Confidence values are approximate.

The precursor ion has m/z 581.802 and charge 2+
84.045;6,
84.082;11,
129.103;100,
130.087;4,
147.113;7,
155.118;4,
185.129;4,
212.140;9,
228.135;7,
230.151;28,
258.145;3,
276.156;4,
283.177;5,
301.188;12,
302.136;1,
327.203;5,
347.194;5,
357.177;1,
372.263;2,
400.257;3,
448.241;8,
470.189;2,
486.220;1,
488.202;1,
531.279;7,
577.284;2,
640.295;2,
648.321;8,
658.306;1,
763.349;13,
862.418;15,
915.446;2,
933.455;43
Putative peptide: TKAVDAETAEK
Reliability: secure, 99%
Other contenders: none in contention
Chemical formula: C48H83N13O20; Monoisotopic mass: 1161.5877 Da; Share of listed intensity explained: 92%; Cleavages seen: 10 of 10; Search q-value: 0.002; Protein: Immunoglobulin G-binding protein G (spg, P06654); Taxon: Streptococcus sp.
Identified fragments:
- 84.045: imm(E-H2O)
- 84.082: imm(K-NH3)
- 129.103: y1-H2O
- 130.087: y1-NH3
- 147.113: y1
- 212.140: b2-H2O
- 230.151: b2
- 258.145: b5 2+
- 276.156: y2
- 283.177: b3-H2O
- 301.188: b3
- 302.136: internal-AET
- 347.194: y3
- 357.177: internal-AVDA
- 372.263: a4
- 400.257: b4
- 448.241: y4
- 531.279: y10 2+
- 577.284: y5
- 648.321: y6
- 763.349: y7
- 862.418: y8
- 915.446: y9-H2O
- 933.455: y9

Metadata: The sample is from Plasmodium falciparum 3D7. The study identifies proteins associated with var virulence gene regulatory elements in Plasmodium falciparum by targeting a tagged, catalytically inactive Cas9 to var promoters or introns, cross-linking, and immunoprecipitating chromatin for label-free proteomics. A non-targeted dCas9 strain served as background control, with replicate immunoprecipitations per strain. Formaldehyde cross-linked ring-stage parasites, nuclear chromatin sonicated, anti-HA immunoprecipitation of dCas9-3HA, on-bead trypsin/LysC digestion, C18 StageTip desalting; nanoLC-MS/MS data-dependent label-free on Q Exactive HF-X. Conditions of this sample: strain: 3D7. The enzyme used for digestion was trypsin. Recorded with HCD fragmentation (instrument: Q Exactive HF-X).